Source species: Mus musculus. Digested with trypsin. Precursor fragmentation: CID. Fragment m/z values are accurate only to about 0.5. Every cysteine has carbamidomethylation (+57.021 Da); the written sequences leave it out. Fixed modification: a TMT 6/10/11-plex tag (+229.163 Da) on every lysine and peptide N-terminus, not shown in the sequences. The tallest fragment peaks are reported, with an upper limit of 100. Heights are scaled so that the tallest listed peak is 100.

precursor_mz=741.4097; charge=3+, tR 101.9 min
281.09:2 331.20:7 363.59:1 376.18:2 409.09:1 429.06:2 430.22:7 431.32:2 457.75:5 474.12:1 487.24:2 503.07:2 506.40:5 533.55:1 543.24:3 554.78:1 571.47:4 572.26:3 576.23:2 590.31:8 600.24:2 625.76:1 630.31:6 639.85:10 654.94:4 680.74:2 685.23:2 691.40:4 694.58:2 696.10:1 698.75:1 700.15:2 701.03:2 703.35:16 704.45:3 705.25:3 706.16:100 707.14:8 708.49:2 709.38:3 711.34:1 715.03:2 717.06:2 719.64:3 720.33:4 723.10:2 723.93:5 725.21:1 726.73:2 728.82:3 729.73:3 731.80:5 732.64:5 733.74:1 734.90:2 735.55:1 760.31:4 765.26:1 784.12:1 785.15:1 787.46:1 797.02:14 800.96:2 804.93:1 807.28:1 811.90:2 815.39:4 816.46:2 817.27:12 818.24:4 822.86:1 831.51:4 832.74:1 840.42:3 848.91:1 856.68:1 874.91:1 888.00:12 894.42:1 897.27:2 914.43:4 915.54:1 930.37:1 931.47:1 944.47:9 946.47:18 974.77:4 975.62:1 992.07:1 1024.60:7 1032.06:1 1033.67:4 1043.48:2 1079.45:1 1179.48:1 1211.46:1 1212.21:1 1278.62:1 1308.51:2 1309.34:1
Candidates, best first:
1) GTVLCGPPPAVENASLVGVR, firm
Calculated monoisotopic mass: 2221.2092 Da; Precursor error: -0.9 ppm; Intensity explained: 41%; Cleavages seen: 13 of 19; Source protein: Neurocan core protein (Ncan, P55066); Observed mass: 2221.207 Da; Stretches of unproven order: G1-V3, P8-A10, N13-A14, G18-V19
What each peak is: y3 at 331.20; y4 at 430.22; y5 at 543.24; y6 at 630.31; y8 at 815.39; y9 at 944.47; y10 at 1043.48; y13++ at 654.94; y14++ at 703.35; y15++ at 731.80; b3 at 487.24; b4 at 600.24; b5 at 760.31; b6 at 817.27; b7 at 914.43; b10++ at 590.31; b11++ at 639.85; b14++ at 797.02; b15++ at 840.42; b17++ at 946.47; b19++ at 1024.60; b15-H2O++ at 831.51; b16-H2O++ at 888.00; y4 13C at 431.32; y8 13C at 816.46; b6 13C at 818.24; b7 13C at 915.54